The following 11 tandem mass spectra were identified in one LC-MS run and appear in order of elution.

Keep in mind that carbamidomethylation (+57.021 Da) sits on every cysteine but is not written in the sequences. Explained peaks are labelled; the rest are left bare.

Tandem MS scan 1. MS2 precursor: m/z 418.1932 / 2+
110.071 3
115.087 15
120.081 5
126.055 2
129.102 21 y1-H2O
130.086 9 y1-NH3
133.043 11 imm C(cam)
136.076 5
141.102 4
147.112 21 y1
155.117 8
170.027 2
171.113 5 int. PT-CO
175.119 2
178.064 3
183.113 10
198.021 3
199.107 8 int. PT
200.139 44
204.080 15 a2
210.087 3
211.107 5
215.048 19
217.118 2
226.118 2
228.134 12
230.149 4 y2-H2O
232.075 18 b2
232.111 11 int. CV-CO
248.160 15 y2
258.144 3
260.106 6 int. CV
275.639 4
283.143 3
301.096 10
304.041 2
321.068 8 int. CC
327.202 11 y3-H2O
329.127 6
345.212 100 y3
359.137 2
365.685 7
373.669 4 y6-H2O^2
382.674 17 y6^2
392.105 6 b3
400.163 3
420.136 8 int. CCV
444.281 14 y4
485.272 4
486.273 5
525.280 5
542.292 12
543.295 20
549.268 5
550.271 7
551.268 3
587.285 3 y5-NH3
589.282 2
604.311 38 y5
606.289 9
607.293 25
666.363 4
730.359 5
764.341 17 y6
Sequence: ACCVPTK, 0.99
Modified residues: only the fixed ones
Molecular formula: C33H58N10O11S2
Precursor mass error: -1.1 ppm
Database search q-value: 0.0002
Order taken from the database: none

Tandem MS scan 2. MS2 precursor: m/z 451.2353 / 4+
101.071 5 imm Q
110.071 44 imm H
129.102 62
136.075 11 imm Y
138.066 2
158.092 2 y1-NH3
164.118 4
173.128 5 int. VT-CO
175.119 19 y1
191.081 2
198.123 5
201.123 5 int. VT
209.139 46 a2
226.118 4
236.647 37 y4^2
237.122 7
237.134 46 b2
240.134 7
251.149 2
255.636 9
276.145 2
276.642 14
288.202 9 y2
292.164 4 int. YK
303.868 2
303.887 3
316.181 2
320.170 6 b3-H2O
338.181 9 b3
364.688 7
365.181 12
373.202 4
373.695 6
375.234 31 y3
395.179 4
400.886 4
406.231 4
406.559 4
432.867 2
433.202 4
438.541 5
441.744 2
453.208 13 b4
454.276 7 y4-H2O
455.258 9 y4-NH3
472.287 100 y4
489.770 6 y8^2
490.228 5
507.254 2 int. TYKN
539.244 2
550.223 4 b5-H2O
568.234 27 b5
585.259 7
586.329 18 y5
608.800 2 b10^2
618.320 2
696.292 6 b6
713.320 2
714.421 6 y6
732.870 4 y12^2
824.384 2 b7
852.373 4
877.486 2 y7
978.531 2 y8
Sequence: HVTDDQKTYKNPSLR, 0.99
Modified residues: none
Molecular formula: C77H124N24O26
Precursor mass error: +0.1 ppm
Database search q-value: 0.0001
Order taken from the database: H1-V2

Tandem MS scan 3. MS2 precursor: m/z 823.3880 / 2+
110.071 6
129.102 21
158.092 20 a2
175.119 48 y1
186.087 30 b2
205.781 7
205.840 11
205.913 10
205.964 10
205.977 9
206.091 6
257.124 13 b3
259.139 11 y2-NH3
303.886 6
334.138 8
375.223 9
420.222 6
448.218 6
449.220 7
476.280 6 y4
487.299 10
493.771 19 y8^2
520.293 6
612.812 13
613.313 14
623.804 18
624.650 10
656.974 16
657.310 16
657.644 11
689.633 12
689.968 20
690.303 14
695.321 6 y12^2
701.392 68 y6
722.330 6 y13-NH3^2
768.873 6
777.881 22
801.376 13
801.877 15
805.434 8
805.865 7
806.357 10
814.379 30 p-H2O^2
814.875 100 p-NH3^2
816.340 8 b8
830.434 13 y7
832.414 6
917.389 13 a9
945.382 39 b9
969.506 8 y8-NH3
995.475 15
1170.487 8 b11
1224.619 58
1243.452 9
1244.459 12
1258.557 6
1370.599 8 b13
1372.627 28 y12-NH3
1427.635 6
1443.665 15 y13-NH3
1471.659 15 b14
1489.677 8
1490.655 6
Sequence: NAAGGCEREPQSLTR, 0.99
Modified residues: only the fixed ones
Molecular formula: C64H108N24O25S
Precursor mass error: -1.4 ppm
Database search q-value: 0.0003
Order taken from the database: N1-A2, G4-E7, P10-Q11, S12-L13

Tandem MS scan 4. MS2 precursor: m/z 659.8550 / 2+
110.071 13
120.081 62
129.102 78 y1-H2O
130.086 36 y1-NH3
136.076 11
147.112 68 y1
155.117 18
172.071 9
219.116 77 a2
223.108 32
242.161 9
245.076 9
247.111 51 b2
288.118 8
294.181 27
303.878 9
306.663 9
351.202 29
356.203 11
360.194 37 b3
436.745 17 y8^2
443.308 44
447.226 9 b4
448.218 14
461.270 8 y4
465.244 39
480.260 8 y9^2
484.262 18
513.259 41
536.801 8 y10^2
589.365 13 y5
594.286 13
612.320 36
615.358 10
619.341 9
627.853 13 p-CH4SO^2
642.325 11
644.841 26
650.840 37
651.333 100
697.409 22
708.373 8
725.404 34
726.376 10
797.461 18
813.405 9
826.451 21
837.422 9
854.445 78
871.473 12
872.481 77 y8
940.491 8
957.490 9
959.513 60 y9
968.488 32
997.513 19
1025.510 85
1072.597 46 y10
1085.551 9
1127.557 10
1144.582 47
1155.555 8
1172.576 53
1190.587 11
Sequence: M(ox)VLSPADKTNVK, 0.99
Modified residues: oxidation on M1
Molecular formula: C56H99N15O19S
Precursor mass error: -0.6 ppm
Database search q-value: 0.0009
Order taken from the database: M1-V2, P5-D7, T9-V11

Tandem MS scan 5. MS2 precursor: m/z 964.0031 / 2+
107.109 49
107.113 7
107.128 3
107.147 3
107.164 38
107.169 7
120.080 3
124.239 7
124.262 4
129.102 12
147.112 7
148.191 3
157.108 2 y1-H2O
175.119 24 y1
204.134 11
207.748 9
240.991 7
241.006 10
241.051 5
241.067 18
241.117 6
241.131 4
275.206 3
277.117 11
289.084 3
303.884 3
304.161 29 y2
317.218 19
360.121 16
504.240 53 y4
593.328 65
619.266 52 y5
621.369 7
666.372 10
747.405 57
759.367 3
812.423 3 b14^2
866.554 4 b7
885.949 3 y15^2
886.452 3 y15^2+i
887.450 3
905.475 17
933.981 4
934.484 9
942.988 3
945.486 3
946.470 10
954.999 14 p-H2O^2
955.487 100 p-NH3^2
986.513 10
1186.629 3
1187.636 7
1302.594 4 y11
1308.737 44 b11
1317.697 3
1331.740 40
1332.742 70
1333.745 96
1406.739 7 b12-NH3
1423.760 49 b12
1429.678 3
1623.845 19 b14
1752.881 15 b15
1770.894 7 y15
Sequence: RKIQVLQQQADDAEER, 0.90
Modified residues: none
Molecular formula: C79H135N27O29
Precursor mass error: -0.1 ppm
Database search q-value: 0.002
Order taken from the database: K2-V5, L6-Q7, Q8-D11, A13-E14

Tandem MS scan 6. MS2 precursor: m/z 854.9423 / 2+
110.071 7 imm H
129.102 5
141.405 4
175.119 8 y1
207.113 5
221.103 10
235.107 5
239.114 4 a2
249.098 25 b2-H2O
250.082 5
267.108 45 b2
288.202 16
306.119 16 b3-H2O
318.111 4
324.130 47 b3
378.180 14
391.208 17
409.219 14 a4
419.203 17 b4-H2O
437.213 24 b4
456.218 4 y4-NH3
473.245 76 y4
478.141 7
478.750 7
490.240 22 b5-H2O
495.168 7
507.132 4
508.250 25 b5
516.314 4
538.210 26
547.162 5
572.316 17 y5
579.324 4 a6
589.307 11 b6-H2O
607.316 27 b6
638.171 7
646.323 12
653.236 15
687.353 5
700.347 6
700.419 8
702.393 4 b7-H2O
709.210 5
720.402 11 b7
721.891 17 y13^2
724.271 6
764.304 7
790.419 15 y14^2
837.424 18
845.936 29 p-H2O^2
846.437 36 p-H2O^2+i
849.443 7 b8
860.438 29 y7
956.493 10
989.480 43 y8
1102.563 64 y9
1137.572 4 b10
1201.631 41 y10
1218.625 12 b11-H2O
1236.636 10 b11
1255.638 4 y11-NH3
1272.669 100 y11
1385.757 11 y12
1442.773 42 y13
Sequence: EHGIAVLECKVPNSR, 0.99
Modified residues: only the fixed ones
Molecular formula: C72H121N23O23S
Precursor mass error: -1.5 ppm
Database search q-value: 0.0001
Order taken from the database: C9-K10, P12-S14

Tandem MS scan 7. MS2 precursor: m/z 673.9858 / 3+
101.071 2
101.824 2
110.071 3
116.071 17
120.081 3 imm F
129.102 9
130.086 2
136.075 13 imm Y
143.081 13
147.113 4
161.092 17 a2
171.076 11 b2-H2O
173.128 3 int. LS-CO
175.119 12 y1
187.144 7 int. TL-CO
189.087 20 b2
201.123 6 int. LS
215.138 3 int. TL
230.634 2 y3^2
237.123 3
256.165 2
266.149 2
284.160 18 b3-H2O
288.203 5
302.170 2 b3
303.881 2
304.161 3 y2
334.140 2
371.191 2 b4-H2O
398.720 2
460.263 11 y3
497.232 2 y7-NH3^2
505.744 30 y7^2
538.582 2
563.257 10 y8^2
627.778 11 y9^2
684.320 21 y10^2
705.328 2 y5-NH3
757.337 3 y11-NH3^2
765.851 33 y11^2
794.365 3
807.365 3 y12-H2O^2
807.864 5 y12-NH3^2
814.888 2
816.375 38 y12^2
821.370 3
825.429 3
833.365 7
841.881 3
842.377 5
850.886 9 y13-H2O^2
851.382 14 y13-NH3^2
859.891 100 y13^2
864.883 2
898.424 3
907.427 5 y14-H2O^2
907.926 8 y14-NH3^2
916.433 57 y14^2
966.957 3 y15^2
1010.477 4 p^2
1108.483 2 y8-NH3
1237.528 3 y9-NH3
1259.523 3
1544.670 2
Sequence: STLSTYLEDCKFDRER, 0.99
Modified residues: only the fixed ones
Molecular formula: C85H134N24O31S
Precursor mass error: -0.6 ppm
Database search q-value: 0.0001
Order taken from the database: C10-D13

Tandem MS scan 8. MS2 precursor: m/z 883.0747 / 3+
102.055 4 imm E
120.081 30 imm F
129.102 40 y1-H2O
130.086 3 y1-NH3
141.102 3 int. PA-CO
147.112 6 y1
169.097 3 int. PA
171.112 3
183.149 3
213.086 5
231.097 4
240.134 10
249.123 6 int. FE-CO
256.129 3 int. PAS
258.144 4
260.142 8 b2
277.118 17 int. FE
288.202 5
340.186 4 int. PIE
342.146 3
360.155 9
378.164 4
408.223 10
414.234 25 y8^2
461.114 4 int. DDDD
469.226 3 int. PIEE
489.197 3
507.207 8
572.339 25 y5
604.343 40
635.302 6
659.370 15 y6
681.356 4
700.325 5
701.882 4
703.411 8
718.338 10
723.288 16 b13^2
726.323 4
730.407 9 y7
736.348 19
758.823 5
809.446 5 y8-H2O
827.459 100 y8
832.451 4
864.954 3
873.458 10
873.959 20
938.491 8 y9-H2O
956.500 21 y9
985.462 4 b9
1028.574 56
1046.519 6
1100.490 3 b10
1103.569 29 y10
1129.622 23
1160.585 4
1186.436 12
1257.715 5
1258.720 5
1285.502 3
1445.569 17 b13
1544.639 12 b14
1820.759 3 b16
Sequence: MKPIEEGAEDDDDVFEPASPNTLK, 0.90
Modified residues: none
Molecular formula: C113H175N27O44S
Precursor mass error: +0.6 ppm
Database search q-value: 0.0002
Order taken from the database: M1-K2, P3-E9, P20-L23

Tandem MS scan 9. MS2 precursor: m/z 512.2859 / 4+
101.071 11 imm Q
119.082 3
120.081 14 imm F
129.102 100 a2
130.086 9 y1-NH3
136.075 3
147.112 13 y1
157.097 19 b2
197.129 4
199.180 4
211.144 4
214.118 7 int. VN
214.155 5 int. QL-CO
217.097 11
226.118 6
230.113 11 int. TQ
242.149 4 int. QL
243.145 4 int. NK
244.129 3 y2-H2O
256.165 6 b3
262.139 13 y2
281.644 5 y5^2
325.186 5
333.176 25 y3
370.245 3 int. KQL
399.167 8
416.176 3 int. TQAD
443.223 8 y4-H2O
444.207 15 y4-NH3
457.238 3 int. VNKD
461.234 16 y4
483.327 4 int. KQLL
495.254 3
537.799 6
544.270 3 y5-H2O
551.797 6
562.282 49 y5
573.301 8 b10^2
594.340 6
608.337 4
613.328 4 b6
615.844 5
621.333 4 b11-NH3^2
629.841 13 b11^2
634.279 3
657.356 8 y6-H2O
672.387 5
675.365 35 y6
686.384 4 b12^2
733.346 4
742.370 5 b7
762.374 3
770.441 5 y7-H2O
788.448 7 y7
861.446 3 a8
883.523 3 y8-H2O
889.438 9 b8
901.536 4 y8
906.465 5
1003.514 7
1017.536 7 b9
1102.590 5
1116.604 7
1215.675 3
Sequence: GVVNKDEFKQLLLTQADK, 0.99
Modified residues: none
Molecular formula: C91H152N24O29
Precursor mass error: -0.6 ppm
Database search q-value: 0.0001
Order taken from the database: G1-V2, N4-D6

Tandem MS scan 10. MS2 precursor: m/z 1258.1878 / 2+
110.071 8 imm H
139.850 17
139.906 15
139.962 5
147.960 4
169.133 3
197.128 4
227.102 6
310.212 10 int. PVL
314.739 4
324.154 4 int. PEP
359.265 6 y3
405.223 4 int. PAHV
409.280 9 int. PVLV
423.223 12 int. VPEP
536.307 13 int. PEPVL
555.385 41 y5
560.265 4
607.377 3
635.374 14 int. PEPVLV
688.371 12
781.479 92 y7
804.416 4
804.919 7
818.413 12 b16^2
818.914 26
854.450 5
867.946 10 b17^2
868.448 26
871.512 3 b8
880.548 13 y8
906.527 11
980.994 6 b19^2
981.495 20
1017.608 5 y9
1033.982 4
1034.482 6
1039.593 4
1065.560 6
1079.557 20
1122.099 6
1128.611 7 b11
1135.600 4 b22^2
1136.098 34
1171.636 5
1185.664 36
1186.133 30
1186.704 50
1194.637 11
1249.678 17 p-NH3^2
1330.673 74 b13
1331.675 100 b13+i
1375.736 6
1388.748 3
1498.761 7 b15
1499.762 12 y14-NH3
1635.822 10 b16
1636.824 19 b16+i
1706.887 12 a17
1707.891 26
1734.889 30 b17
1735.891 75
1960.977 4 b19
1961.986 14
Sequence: FRVLAVNAAGESDPAHVPEPVLVK, 0.90
Modified residues: none
Molecular formula: C114H183N31O33
Precursor mass error: +0.6 ppm
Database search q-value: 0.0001
Order taken from the database: F1-A8, A9-E11, S12-D13, P14-A15, P18-E19, P20-V21, V23-K24

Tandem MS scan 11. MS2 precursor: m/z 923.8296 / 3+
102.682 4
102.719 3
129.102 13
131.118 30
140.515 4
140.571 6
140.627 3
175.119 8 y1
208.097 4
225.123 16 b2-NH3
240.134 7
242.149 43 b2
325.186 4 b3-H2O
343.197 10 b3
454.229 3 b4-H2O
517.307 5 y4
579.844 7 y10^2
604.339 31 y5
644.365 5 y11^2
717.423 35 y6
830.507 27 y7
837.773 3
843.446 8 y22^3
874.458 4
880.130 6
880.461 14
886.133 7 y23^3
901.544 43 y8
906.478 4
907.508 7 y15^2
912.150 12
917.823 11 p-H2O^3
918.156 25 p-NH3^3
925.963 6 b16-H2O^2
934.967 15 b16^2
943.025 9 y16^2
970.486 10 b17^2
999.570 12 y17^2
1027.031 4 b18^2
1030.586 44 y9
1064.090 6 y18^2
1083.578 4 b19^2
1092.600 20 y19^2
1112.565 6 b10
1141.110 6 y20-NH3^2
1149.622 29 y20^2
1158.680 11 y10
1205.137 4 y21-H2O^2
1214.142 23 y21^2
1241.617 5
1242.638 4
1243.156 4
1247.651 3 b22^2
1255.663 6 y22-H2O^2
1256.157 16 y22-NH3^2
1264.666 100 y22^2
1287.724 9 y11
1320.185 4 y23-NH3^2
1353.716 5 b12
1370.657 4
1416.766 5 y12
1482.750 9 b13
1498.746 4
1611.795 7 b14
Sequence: LQTENGELARQLEEKEALISQLTR, 0.99
Modified residues: none
Molecular formula: C117H201N35O42
Precursor mass error: +0.0 ppm
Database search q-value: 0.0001
Order taken from the database: Q11-L12, Q21-L22

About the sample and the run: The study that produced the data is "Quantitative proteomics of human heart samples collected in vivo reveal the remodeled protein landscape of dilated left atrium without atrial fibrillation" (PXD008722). The sample derives from Homo sapiens. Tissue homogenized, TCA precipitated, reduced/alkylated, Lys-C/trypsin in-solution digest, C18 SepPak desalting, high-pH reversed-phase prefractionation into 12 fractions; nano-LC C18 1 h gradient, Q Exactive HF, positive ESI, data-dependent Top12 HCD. Experimental condition: material: right atrium biopsy; clinical group: mitral valve regurgitation; fraction: 12. The proteins were cleaved with trypsin. Ions fragmented via HCD.